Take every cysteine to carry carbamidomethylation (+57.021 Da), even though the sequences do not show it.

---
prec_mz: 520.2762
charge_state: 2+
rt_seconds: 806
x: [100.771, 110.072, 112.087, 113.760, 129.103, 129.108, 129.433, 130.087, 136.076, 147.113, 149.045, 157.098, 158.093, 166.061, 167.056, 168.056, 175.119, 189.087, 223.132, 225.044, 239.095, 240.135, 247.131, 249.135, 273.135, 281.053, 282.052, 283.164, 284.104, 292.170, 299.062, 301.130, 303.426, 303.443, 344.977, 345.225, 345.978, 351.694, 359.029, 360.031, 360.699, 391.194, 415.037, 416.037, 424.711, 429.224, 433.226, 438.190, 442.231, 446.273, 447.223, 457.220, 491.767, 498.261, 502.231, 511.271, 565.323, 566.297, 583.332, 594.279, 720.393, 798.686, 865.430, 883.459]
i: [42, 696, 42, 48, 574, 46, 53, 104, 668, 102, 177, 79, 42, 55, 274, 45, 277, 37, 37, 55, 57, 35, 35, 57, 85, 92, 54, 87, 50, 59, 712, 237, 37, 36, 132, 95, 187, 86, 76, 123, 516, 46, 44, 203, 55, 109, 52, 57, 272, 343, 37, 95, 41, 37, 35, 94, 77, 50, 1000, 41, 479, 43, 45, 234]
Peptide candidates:
- GVYHHTGLR, probability 0.99
Share of listed intensity explained: 66%
Backbone bonds with an ion: 7 of 8
Measured neutral mass: 1038.538 Da
Order not shown by the fragments: G7-L8
Fragment annotation:
- 110.072: imm. H
- 112.087: imm. R-NH3
- 129.103: a2
- 136.076: imm. Y
- 157.098: b2
- 158.093: y1-NH3
- 175.119: y1
- 273.135: internal YH-CO
- 283.164: y5-H2O++
- 292.170: y5++
- 301.130: internal YH
- 345.225: y3
- 351.694: y6-H2O++
- 360.699: y6++
- 429.224: a4
- 438.190: internal YHH
- 442.231: y7++
- 446.273: y4
- 457.220: b4
- 491.767: y8++
- 511.271: prec-H2O++
- 565.323: y5-H2O
- 583.332: y5
- 594.279: b5
- 720.393: y6
- 865.430: b8
- 883.459: y7

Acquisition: Proteins were subjected to digestion with trypsin. The experiment used Q Exactive HF-X as its mass spectrometer.